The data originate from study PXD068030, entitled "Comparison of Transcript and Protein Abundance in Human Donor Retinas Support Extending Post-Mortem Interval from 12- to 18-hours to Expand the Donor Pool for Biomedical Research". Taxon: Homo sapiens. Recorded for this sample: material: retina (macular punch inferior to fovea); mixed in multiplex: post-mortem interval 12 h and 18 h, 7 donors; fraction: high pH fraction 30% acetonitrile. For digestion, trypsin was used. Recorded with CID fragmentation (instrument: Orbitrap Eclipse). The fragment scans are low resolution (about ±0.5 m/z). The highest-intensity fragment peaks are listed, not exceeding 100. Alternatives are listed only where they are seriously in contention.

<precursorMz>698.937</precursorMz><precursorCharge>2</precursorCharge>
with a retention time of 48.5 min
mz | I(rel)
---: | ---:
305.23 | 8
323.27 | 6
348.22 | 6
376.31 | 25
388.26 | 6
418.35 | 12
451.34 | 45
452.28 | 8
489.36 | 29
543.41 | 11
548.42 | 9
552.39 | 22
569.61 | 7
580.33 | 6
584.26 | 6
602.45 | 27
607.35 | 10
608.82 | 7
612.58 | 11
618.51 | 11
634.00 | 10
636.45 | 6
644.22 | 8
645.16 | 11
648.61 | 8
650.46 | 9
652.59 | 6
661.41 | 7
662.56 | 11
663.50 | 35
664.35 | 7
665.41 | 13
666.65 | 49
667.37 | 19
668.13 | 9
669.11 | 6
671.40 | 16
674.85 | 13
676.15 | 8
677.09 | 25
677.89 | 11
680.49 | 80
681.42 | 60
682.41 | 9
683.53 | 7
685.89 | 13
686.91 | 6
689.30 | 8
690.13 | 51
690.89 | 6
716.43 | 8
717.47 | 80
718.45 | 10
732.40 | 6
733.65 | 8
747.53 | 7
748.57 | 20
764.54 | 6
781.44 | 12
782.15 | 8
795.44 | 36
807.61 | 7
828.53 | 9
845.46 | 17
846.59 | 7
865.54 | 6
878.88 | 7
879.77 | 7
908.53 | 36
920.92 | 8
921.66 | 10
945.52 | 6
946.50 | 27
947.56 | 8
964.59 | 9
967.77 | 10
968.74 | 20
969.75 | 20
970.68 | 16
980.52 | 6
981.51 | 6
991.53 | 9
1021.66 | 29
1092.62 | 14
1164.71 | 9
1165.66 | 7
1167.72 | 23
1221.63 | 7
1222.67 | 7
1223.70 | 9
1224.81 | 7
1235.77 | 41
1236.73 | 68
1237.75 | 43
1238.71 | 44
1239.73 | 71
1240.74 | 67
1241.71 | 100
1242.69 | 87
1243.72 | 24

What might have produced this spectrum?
{"(+304.21)-ALLDQTK(+304.21)": 0.99}

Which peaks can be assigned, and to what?
348.22 → a1
376.31 → b1
451.34 → y1
452.28 → y1 iso1
489.36 → b2
552.39 → y2
602.45 → b3
680.49 → y3
690.13 → parent-H2O^2+
717.47 → b4
718.45 → b4 iso1
795.44 → y4
828.53 → b5-NH3
845.46 → b5
846.59 → b5 iso1
908.53 → y5
946.50 → b6
947.56 → b6 iso1
1021.66 → y6

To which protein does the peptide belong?
Talin-1 (TLN1, Q9Y490), residues 1760 to 1766.